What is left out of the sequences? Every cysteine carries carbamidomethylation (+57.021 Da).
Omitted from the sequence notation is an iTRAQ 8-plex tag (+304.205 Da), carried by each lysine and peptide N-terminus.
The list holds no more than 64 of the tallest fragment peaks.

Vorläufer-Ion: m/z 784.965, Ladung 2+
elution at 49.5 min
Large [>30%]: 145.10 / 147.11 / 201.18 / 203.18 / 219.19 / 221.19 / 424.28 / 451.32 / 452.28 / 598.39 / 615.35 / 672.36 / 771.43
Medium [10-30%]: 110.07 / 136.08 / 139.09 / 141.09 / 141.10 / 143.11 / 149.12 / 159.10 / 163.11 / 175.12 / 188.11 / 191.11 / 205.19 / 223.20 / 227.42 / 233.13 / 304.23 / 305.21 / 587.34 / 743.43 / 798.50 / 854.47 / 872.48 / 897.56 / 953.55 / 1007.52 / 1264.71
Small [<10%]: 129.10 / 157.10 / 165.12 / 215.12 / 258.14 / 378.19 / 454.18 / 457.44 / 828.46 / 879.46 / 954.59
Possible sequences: {"FYGVTVFK": "secure, 99%"}
Formula: C63[13C]14H117N15[15N]2O17
Calculated monoisotopic mass: 1567.9224 Da
Matched intensity: 41%
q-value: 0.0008
Neutral mass: 1567.915 Da
Residues the ladder does not order: none
Interpreted peaks:
mz,ion
136.08,Y immonium
258.14,GVT internal
305.21,cleaved tag
424.28,a1
451.32,y1
452.28,b1
587.34,a2
598.39,y2
615.35,b2
672.36,b3
743.43,a4
771.43,b4
798.50,y4
854.47,b5-H2O
872.48,b5
897.56,y5
953.55,b6-H2O
954.59,y6

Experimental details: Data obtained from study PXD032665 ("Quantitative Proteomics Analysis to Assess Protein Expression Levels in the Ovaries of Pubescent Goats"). The sample was obtained from Capra hircus. The enzyme used for digestion was trypsin. The mass spectrometer used for acquisition was Q Exactive HF.